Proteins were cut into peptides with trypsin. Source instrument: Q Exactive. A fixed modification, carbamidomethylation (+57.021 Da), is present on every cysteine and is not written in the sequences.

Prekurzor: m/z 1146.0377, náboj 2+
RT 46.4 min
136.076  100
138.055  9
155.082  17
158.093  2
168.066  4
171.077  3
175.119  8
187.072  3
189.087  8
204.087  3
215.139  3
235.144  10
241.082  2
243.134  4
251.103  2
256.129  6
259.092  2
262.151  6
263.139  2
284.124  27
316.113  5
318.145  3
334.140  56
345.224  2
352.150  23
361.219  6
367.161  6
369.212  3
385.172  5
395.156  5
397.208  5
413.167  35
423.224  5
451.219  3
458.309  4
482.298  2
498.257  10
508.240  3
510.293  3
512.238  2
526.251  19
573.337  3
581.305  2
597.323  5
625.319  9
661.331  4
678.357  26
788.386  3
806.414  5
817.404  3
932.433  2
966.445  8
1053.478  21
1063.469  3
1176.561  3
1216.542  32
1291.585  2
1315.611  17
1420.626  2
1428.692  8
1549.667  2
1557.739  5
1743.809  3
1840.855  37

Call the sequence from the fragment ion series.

The precursor, m/z 1146.0377 with charge state 2+, has neutral mass 2290.061 Da.

Beginning at water plus a proton (19.018), read the y ions from the C-terminus:
y1 175.119: +156.101 = R
y2 262.151: +87.032 = S
y3 361.219: +99.068 = V
y5 581.305: +220.086 = possibly G + Y
y6 678.357: +97.052 = P
y7 806.414: +128.057 = Q
y8 966.445: +160.031 = C(+57.02)
y9 1053.478: +87.033 = S
y10 1216.542: +163.064 = Y
y11 1315.611: +99.069 = V
y12 1428.692: +113.081 = L/I
y13 1557.739: +129.047 = E
y ion 1743.809: +186.070 = possibly W, or A + D, or E + G
y ion 1840.855: +97.046 = P
Spacing between the final y ion and MH+: 450.21 = an unresolved gap

b ladder, read from the N-terminal end, beginning with a proton (1.007):
b2 189.087: +188.080 = possibly G + M, or S + T
b3 352.150: +163.063 = Y
b4 451.219: +99.069 = V

Putting the steps together: [188.080]YVP[186.070]ELVYSCQP[220.086]VSR. This is not a full sequence. Leu and Ile weigh the same, so both are written L.

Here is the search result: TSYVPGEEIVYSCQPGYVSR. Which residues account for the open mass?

Gap 188.080 -> TS (188.080)
Gap 186.070 -> GE (186.064)
Gap 220.086 -> GY (220.085)
Its calculated mass is 2290.058 Da, and the precursor gives 2290.061.

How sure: 99%
Peaks accounted for: 175.119 = y_1 +R, 262.151 = y_2 +S, 361.219 = y_3 +V, 581.305 = y_5 +GY, 678.357 = y_6 +P, 806.414 = y_7 +Q, 966.445 = y_8 +C, 1053.478 = y_9 +S, 1216.542 = y_10 +Y, 1315.611 = y_11 +V, 1428.692 = y_12 +I, 1557.739 = y_13 +E, 1743.809 = y_15 +GE, 1840.855 = y_16 +P, 189.087 = b_2 +TS, 352.150 = b_3 +Y, 451.219 = b_4 +V, 158.093 = y_1-17, 661.331 = y_6-17, 171.077 = b_2-18, 334.140 = b_3-18, 423.224 = a_4, 155.082 = PG internal, 187.072 = GE internal, 215.139 = EI-28 internal, 235.144 = YV-28 internal, 241.082 = EE-18 internal, 243.134 = EI internal, 251.103 = SY internal, 259.092 = EE internal, 263.139 = YV internal, 284.124 = PGE internal, 316.113 = GEE internal, 318.145 = PGY internal, 413.167 = PGEE internal, 526.251 = PGEEI internal, 625.319 = PGEEIV internal, 136.076 = imm. Y